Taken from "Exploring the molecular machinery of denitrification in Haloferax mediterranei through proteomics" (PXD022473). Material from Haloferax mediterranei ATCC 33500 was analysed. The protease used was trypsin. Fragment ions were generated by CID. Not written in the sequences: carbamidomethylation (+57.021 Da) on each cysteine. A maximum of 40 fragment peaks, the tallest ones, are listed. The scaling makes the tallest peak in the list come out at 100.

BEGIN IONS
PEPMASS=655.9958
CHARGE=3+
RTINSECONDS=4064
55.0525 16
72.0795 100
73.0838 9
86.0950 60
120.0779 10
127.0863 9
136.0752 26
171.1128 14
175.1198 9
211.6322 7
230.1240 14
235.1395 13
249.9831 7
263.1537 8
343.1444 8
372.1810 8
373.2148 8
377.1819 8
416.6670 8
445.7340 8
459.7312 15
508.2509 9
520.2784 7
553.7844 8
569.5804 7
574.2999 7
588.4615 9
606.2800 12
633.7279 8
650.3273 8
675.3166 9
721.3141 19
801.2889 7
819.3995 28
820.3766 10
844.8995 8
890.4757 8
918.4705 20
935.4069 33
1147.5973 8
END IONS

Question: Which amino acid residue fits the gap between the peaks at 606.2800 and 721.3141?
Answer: The interval measures 115.0341 and matches serine (S) with formylation, residue mass 115.0269.

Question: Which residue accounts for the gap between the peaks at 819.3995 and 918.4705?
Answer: Between the peaks lies a gap of 99.0710, matching valine (V), for which the residue mass is 99.0684.

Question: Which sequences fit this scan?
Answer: VRDDGLYVLDVS[Formyl]QTDSR (prob. 0.85)

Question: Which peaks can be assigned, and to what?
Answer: V immonium (72.0795); L/I immonium (86.0950); y8 (935.4069); b7 (819.3995); Y immonium (136.0752); b8 (918.4705); y6 (721.3141); b8++ (459.7312); internal-GL (171.1128); y5 (606.2800); b2-NH3++ (120.0779); y7 (820.3766); y1 (175.1198); V immonium 13C (73.0838); y3 (377.1819); a8 (890.4757)

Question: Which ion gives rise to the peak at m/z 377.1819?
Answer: Ion: y3. m/z: 377.1819. Corresponds to the last 3 residues (DSR), charge 1+.